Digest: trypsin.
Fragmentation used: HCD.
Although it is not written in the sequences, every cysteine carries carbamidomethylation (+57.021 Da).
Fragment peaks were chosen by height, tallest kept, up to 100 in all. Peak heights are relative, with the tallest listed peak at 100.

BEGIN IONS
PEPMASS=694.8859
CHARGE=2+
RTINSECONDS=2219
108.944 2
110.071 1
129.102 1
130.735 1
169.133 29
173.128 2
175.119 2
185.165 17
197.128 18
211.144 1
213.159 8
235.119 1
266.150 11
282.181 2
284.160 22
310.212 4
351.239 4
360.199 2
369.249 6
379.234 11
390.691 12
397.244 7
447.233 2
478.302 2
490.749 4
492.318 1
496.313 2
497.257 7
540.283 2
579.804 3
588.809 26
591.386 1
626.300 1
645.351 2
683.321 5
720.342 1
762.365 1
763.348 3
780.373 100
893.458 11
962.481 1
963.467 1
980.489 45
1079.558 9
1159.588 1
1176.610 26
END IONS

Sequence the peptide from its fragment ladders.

The neutral mass of the precursor (m/z 694.8859, 2+) is 1387.757 Da.

y-ion ladder, read starting at the C-terminus, from H2O plus a proton (19.018):
y1 175.119: +156.101 = R
y3 360.199: +185.080 = tentatively A + N, or G + Q, order unknown
y4 497.257: +137.058 = H
y5 626.300: +129.043 = E
y6 683.321: +57.021 = G
y7 780.373: +97.052 = P
y8 893.458: +113.085 = L/I
y9 980.489: +87.031 = S
y10 1079.558: +99.069 = V
y11 1176.610: +97.052 = P
Mass difference, last y ion to MH+: 212.15 = tentatively L/I + V, order unknown

For the b series, read from the N-terminus and start from a proton (1.007):
b2 213.159: +212.152 = tentatively L/I + V, order unknown
b3 310.212: +97.053 = P
b5 496.313: +186.101 = tentatively S + V, order unknown

Result: (212.152 Da)PVSLPGEH(185.080 Da)R, incomplete where a mass is shown. Leu and Ile weigh the same, so both are written L.

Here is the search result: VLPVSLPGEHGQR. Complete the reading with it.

- VL: calculated 212.152, observed 212.152
- GQ: calculated 185.080, observed 185.080
Whole peptide: calculated 1387.757 Da, measured 1387.757.

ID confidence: 99%
Peak labels: 780.37 y7 | 980.49 y9 | 169.13 int(PV-28) | 1176.61 y11 | 588.81 y11^2 | 284.16 int(PVS) | 197.13 int(PV) | 185.17 a2 | 390.69 y7^2 | 893.46 y8 | 266.15 int(PVS-18) | 1079.56 y10 | 213.16 b2 | 397.24 int(LPVS) | 497.26 y4 | 683.32 y6 | 310.21 b3 | 490.75 y9^2 | 763.35 y7-17 | 579.80 y11-18^2 | 360.20 y3 | 496.31 b5 | 175.12 y1 | 447.23 y8^2 | 645.35 y12^2 | 540.28 y10^2 | 478.30 b5-18 | 762.37 y7-18 | 963.47 y9-17 | 211.14 int(LP) | 962.48 y9-18 | 591.39 b6-18 | 110.07 imm H | 1159.59 y11-17 | 626.30 y5